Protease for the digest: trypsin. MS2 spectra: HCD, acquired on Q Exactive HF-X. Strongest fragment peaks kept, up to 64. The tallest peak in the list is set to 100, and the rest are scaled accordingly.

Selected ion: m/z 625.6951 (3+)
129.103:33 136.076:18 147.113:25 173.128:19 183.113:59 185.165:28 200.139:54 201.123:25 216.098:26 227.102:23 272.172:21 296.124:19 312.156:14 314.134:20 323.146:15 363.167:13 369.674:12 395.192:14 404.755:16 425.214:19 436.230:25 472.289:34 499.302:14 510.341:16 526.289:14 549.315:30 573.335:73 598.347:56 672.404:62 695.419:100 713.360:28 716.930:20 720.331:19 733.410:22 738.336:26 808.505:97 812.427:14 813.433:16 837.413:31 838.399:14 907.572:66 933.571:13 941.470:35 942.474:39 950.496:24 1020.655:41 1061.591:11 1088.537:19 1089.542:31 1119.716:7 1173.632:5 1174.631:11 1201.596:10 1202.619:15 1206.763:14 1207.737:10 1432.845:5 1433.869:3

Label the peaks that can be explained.
129.103 → y1-18
147.113 → y1
200.139 → a2
296.124 → internal PES-18
312.156 → b3-17
314.134 → internal PES
323.146 → internal GQH
404.755 → y7^2+
425.214 → b4-18
436.230 → internal IGQH
510.341 → y4
526.289 → internal PESVL
695.419 → y6
716.930 → y13^2+
738.336 → b7-18
808.505 → y7
837.413 → b8-18
838.399 → b8-17
907.572 → y8
950.496 → b9-18
1020.655 → y9
1119.716 → y10
1206.763 → y11
1432.845 → y13

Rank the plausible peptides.
QVTNPESVLVIGQHILK, firm, 99%

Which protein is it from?
Tyrosine--tRNA ligase, mitochondrial (Yars2, Q8BYL4), residues 435 to 451.

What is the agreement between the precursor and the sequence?
m/z (calc) = 625.6948; error = +0.5 ppm.